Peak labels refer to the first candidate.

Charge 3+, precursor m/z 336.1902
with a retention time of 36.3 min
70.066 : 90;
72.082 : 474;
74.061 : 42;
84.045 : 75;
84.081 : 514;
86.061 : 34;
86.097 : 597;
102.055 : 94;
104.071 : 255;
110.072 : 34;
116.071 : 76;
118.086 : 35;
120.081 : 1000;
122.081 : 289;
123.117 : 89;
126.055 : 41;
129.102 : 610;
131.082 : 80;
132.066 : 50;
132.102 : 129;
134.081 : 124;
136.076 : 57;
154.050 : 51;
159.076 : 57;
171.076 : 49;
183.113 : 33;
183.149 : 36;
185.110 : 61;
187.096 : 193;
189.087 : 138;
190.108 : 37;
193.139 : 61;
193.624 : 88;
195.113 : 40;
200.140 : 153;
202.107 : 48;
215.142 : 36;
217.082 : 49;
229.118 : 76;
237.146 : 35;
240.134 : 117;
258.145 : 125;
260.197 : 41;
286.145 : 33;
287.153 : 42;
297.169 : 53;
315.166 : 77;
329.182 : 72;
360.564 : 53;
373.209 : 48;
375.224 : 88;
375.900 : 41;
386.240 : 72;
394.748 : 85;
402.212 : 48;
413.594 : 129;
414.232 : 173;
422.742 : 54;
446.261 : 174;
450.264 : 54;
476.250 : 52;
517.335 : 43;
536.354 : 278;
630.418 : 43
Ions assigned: y1 (118.09) | y3 (375.22) | y4 (446.26) | y5^2 (297.17) | b2 (258.15) | b3 (315.17) | b4 (414.23) | y2-H2O (229.12) | b2-H2O (240.13) | a4 (386.24) | internal-AKE (329.18) | internal-FAKE (476.25) | immonium V (72.08) | immonium E-H2O (84.05) | immonium K-NH3 (84.08) | immonium E (102.06) | immonium F (120.08)
Best hit: KEGVFAKEV
How sure: secure
Modified residues: none | Calculated mass: 1005.5495 Da | Matched intensity: 41% | Bond coverage: 6 of 8 | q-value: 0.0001 | Organism: Homo sapiens

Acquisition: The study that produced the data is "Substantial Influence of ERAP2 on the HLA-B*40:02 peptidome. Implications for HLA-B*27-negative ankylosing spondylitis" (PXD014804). Origin (species): Homo sapiens. Recorded for this sample: strain: HMy2.C1R transfected with HLA-B*40:02; material: B lymphoblastoid cells; extract: HLA class I-bound peptides (W6/32 immunoaffinity, acid elution). Protease digestion: not performed. Instrument: Q Exactive; fragmentation: HCD.